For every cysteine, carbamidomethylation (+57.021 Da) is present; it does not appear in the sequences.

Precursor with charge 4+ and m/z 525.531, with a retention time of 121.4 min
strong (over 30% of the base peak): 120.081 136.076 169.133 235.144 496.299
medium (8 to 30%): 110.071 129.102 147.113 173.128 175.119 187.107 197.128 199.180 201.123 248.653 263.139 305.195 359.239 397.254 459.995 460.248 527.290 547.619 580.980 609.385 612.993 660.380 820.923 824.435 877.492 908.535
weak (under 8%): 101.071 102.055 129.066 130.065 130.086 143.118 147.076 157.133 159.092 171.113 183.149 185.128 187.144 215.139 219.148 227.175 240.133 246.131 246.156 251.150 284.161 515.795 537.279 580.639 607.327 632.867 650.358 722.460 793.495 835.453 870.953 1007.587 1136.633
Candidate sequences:
- YVPVSCEKEVDALLHLAR: secure
Chemical formula: C93H151N25O28S
Calculated mass: 2098.0881 Da
Backbone bonds with an ion: 14 of 17
From protein: Kinesin-like protein KIFC1 (KIFC1, Q9BW19)
Location: 504-521
Order not shown by the fragments: Y1-V2, S5-E7
What each peak is: 136.076 (Imm-Y), 235.144 (a2), 169.133 (internal VP-CO), 496.299 (y4), 612.993 (y16+++), 459.995 (y16++++), 248.653 (y4++), 110.071 (Imm-H), 547.619 (y14+++), 175.119 (y1), 460.248 (y16++++ isotope), 197.128 (internal VP), 609.385 (y5), 359.239 (y3), 187.107 (internal VS), 820.923 (y14++), 199.180 (internal LL-CO), 263.139 (b2), 908.535 (y8), 397.254 (y7++), 305.195 (y5++), 246.156 (y2), 102.055 (Imm-E), 580.639 (y15+++), 1136.633 (y10), 793.495 (y7), 1007.587 (y9), 251.150 (internal LH), 157.133 (internal AL-CO), 722.460 (y6), 632.867 (y11++), 284.161 (internal PVS), 227.175 (internal LL), 185.128 (internal AL)

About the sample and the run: Organism: Homo sapiens. The sample: strain: primary erythroid progenitor (CFU-E) cells; material: whole cell lysate; clinical group: healthy donor; treatment: unstimulated, growth factor deprived; method: label-free LC-MS/MS, Q Exactive. Enzyme: trypsin. Fragmentation used: HCD.